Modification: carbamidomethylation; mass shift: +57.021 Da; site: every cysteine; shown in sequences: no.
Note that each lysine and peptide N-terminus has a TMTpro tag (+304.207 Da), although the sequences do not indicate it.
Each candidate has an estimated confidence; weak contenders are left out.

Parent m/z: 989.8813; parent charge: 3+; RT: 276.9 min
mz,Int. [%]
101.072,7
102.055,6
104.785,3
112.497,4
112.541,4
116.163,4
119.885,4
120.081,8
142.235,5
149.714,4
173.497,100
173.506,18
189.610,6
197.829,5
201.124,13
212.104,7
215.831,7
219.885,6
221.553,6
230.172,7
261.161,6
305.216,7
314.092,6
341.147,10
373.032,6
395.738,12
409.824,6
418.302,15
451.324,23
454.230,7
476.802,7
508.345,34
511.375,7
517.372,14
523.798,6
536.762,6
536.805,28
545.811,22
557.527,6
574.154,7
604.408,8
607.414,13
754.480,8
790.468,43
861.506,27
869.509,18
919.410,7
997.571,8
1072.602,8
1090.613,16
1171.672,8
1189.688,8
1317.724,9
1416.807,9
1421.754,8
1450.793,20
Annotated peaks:
790.47 b5+
508.35 y2+
861.51 b6+
451.32 y1+
1450.79 y10+
869.51 y5+
1090.61 b8+
418.30 b1+
517.37 b2+
607.41 y3+
201.12 internal TV
341.15 internal PEN
1317.72 b10+
1416.81 b11+
754.48 y4+
997.57 y6+
1171.67 b9-H2O+
1189.69 b9+
604.41 b3+
1072.60 b8-H2O+
120.08 imm(F)
101.07 imm(Q)
454.23 internal PENL
305.22 intact tag
102.06 imm(E)
ID: IVSGEAQTVQVTPENLQDFVGK (0.99)
Molecular formula: C119[13C]14H217N29[15N]4O42; Calculated monoisotopic mass: 2966.6210 Da; Explained intensity: 51%; Source protein: Lon protease homolog, mitochondrial (Lonp1, Q8CGK3); Residues: 716-737; Order taken from the database: G4-E5, Q7-T8, P13-L16

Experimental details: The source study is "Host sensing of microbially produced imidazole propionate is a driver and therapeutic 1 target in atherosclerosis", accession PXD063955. The sample originates from Mus musculus. The peptides result from digestion with trypsin. Spectra from Orbitrap Fusion, fragmentation method HCD.